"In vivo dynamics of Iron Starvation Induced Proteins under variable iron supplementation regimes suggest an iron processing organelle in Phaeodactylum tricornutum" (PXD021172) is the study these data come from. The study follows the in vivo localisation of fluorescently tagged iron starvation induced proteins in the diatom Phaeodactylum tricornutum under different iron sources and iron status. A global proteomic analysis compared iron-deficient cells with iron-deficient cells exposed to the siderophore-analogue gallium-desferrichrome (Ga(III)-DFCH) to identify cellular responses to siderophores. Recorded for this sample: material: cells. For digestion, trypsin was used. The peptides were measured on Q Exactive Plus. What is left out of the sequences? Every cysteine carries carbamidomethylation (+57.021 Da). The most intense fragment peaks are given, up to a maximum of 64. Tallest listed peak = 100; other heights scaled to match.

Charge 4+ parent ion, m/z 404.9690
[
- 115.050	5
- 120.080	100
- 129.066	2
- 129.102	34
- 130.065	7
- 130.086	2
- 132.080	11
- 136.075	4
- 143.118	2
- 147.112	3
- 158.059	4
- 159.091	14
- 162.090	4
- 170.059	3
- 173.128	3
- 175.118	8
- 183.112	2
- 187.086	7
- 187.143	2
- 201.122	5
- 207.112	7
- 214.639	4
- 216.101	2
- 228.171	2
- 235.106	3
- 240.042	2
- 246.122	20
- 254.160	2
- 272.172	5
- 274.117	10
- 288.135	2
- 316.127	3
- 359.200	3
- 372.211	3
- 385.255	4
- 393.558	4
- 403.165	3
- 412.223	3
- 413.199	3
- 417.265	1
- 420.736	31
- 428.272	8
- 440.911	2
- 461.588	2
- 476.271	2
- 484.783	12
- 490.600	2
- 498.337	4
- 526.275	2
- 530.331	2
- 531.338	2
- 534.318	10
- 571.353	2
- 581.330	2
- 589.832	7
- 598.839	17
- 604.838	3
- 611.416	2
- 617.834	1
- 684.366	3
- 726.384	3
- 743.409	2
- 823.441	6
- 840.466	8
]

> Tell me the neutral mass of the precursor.
Multiplying (m/z − 1.00728) by 4 gives a neutral mass of 1615.847 Da.

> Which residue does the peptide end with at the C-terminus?
Residue: arginine (R).

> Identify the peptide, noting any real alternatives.
FSWEVKPSLDRPR - 99%

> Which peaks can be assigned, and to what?
120.080 imm. F; 159.091 imm. W; 173.128 int SL-CO; 175.118 y1; 183.112 int SL-H2O; 201.122 int SL; 207.112 a2; 214.639 y3²⁺; 228.171 int VK; 235.106 b2; 246.122 int SW-CO; 254.160 y2-H2O; 272.172 y2; 274.117 int SW; 288.135 int WE-CO; 316.127 int WE; 372.211 y6²⁺; 412.223 y7-NH3²⁺; 413.199 int PSLD; 420.736 y7²⁺; 428.272 y3; 461.588 y11³⁺; 476.271 y8-NH3²⁺; 484.783 y8²⁺; 490.600 y12³⁺; 526.275 y4-NH3; 534.318 y9²⁺; 589.832 y10-H2O²⁺; 598.839 y10²⁺; 726.384 y6-NH3; 743.409 y6; 823.441 y7-NH3; 840.466 y7

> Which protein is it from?
Helicase-associated domain-containing protein (PHATRDRAFT_46291, B7G0Q7), residues 343 to 355.

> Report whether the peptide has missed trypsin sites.
No missed cleavages.

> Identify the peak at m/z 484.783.
The identity of the m/z 484.783 peak is y8²⁺: the last 8 residues (KPSLDRPR), charge 2+.